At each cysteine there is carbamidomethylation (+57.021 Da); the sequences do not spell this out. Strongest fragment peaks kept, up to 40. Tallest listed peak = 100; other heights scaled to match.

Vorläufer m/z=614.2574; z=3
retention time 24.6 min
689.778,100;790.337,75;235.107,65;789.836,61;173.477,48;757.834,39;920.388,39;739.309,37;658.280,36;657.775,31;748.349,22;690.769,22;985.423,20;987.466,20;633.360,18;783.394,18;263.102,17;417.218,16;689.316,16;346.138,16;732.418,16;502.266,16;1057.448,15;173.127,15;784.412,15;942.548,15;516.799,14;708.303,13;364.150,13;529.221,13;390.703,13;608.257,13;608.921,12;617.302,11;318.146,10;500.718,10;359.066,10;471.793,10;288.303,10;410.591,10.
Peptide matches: {"DFTVSSM[+15.9949]HGDMDQAQR": 0.99}
PTMs: oxidation on M7
Formula: C73H113N23O29S2
Monoisotopic mass: 1839.7516 Da
Error: -0.7 ppm
Explained intensity: 59%
Bond coverage: 6 of 15
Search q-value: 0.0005
Source protein: ATP-dependent RNA helicase eIF4A (tif1, B6K7Q6)
Taxon: Schizosaccharomyces japonicus
Neutral mass: 1839.750 Da
Fragment annotation: 689.78 -> y(12)++, 790.34 -> y(14)++ isotope, 235.11 -> a(2), 789.84 -> y(14)++, 757.83 -> y(14)-CH4SO++, 920.39 -> y(8), 739.31 -> y(13)++, 658.28 -> y(12)-CH4SO++ isotope, 657.78 -> y(12)-CH4SO++, 263.10 -> b(2), 346.14 -> b(3)-H2O, 1057.45 -> y(9), 364.15 -> b(3), 608.26 -> precursor-H2O+++, 617.30 -> y(5)

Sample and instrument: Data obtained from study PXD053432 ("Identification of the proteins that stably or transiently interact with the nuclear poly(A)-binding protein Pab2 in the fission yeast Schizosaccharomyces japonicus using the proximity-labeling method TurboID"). Sample organism: Schizosaccharomyces japonicus. Sample conditions: material: vegetative cells; genotype: Pab2-TurboID fusion; treatment: bait: Pab2-TurboID proximity labeling; extract: streptavidin enrichment of biotinylated proteins. The proteins were cleaved with trypsin. Fragmentation was carried out by HCD, with Orbitrap Fusion as the instrument.